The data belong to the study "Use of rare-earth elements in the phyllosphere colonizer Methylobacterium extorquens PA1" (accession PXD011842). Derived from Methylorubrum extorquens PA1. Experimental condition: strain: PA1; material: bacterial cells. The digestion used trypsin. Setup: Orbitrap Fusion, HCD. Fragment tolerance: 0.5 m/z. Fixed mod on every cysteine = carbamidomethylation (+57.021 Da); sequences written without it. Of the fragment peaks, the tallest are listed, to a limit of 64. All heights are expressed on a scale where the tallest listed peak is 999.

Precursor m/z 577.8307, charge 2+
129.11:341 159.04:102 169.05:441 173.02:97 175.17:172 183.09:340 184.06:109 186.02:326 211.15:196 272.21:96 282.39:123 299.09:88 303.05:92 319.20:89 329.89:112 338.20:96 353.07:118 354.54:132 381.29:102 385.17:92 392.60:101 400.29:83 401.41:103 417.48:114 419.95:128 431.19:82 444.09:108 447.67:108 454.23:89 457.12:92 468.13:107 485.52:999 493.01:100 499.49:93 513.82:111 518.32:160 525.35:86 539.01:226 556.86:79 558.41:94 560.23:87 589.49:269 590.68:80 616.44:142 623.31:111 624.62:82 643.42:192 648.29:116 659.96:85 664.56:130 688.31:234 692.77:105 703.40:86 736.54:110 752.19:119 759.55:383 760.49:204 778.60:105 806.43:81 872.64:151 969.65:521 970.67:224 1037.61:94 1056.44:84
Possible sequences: {"GQPLAVATLER": 0.99}
Modified residues: none | Formula: C50H87N15O16 | Monoisotopic mass: 1153.6455 Da | Precursor mass error: +1.1 ppm | Bonds covered: 8 of 10 | Precursor neutral mass: 1153.647 Da
Ions assigned:
175.17 → y1
417.48 → y3
518.32 → y4
589.49 → y5
688.31 → y6
759.55 → y7
872.64 → y8
969.65 → y9
485.52 → y9^2
186.02 → b2
400.29 → y3-17
169.05 → b2-17
590.68 → y5 isotope
760.49 → y7 isotope
970.67 → y9 isotope